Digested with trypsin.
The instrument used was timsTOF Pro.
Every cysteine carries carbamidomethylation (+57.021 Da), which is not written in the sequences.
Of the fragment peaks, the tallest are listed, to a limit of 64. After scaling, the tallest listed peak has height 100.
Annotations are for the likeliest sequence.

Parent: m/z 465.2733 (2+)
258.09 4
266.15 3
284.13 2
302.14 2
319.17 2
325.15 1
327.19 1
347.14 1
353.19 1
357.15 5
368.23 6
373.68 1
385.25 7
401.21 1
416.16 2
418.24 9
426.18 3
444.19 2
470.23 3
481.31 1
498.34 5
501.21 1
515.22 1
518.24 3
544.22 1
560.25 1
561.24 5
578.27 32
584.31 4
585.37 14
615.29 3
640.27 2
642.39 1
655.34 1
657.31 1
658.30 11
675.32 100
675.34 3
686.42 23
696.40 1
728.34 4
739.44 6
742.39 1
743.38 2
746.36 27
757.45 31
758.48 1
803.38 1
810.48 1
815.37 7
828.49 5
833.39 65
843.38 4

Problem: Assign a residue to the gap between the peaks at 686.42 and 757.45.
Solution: A difference of 71.03 is observed; it matches alanine (A), residue mass 71.04.

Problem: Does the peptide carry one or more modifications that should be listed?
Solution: No.

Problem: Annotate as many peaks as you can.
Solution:
mz,ion
368.23,y3-NH3
385.25,y3
481.31,y4-NH3
498.34,y4
585.37,y5
686.42,y6
739.44,y7-H2O
757.45,y7
810.48,y8-H2O
828.49,y8

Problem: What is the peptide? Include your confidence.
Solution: TAATSLPLR
Confidence in the match: very high, 99%

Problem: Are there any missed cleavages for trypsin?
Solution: No, none.

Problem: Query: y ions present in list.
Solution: y3, y4, y5, y6, y7 and y8.

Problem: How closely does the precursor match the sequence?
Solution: The deviation from the calculated m/z of 465.2744 is -2.3 ppm.

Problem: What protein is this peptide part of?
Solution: Vitellogenin-like (LOC113039913, A0A6P6J7D4, Carassius auratus), residues 505 to 513 (not unique: other genes encoding it, 16).